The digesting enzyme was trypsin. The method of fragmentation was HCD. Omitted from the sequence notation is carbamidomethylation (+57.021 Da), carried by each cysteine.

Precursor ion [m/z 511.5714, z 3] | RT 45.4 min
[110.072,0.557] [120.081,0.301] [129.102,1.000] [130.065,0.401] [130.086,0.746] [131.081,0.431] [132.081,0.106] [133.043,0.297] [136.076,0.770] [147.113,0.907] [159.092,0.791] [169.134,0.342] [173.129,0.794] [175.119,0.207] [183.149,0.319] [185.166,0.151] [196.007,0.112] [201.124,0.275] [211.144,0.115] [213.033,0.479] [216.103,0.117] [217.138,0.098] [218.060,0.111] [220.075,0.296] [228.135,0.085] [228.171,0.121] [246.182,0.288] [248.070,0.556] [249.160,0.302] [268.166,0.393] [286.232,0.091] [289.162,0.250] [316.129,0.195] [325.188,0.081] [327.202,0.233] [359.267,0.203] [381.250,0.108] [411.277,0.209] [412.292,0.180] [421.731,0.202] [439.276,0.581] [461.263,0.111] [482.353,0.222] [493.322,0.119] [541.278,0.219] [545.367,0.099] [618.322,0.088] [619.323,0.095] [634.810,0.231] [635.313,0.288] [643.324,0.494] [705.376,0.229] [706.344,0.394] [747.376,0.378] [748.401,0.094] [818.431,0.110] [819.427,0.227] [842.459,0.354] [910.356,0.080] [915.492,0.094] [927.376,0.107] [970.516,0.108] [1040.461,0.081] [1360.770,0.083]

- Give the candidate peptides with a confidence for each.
  SCWEQHCSVLVK
Confidence: 99%

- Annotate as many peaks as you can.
  147.113,y1 +K
246.182,y2 +V
359.267,y3 +L
545.367,y5 +SV
842.459,y7 +HC
421.731,y7^2
970.516,y8 +Q
643.324,y10^2 +WE
248.070,b2 +SC
129.102,y1-H2O
130.086,y1-NH3
228.171,y2-H2O
541.278,y9-H2O^2
634.810,y10-NH3^2
220.075,a2
110.072,imm. H
133.043,imm. C(cam)
159.092,imm. W
635.313,y10-NH3^2 isotope

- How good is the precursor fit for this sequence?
  The error is +0.8 ppm, given a calculated m/z of 511.5710.

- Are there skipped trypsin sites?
  No site was missed.